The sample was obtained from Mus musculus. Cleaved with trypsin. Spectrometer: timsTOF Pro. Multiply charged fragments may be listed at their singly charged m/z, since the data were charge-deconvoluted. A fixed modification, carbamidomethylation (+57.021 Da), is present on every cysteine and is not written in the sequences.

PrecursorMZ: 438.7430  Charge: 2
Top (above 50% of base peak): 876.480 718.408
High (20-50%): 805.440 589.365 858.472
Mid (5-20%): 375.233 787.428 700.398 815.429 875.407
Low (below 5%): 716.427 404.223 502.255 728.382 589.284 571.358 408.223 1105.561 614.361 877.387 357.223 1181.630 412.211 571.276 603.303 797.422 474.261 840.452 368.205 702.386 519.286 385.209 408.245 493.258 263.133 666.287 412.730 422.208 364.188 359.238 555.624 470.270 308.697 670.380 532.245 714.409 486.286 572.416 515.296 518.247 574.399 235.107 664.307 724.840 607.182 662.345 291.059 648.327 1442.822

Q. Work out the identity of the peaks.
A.
375.23,y3+ +SIR
589.37,y4+ +K[hydroxyisobutyryl]
718.41,y5+ +E
805.44,y6+ +S
502.26,b4+
589.28,b5+ +S
357.22,y3-H2O+
571.36,y4-H2O+
700.40,y5-H2O+
787.43,y6-H2O+
571.28,b5-H2O+
876.48,precursor+
518.25,internal SEK[hydroxyisobutyryl]S

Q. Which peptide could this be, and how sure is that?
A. {"ASEK[hydroxyisobutyryl]SIR": "high, 90%"}

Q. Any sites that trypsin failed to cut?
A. No.

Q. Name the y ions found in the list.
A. y3, y4, y5 and y6.